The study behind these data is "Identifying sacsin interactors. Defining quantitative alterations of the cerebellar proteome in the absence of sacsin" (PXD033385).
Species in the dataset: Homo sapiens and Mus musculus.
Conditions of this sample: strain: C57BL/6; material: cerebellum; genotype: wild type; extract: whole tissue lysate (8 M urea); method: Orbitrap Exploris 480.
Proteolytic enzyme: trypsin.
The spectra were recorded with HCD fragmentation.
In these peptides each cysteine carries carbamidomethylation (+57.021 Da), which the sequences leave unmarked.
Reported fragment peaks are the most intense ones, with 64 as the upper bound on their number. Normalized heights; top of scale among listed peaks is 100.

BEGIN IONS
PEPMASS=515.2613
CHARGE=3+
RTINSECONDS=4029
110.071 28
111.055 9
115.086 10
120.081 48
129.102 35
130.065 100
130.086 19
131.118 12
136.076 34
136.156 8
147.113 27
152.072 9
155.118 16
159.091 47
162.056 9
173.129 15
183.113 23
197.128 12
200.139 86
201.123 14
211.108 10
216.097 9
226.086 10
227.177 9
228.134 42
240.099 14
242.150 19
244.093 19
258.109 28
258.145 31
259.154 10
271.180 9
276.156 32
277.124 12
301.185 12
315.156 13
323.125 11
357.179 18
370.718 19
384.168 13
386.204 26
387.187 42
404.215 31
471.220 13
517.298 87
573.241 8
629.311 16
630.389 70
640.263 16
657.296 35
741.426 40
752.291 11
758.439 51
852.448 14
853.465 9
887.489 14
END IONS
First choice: NLENWEQILQEK
P(correct): 99%
PTMs: none | Chemical formula: C68H106N18O23 | Calculated monoisotopic mass: 1542.7678 Da | Intensity explained: 65% | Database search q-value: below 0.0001 | Precursor neutral mass: 1542.762 Da | Stretches of unproven order: N1-L2
What each peak is:
129.102 → y1-H2O
130.086 → y1-NH3
147.113 → y1
159.091 → Imm-W
200.139 → a2
211.108 → b2-NH3
216.097 → EN-CO internal
227.177 → IL internal
228.134 → b2
240.099 → EQ-H2O internal
242.150 → QI internal
244.093 → EN internal
258.109 → EQ internal
258.145 → y2-H2O
259.154 → y4²⁺
276.156 → y2
357.179 → b3
370.718 → y6-H2O²⁺
386.204 → y3-H2O
387.187 → y3-NH3
404.215 → y3
471.220 → b4
517.298 → y4
630.389 → y5
640.263 → b5-NH3
657.296 → b5
741.426 → y6-NH3
758.439 → y6
887.489 → y7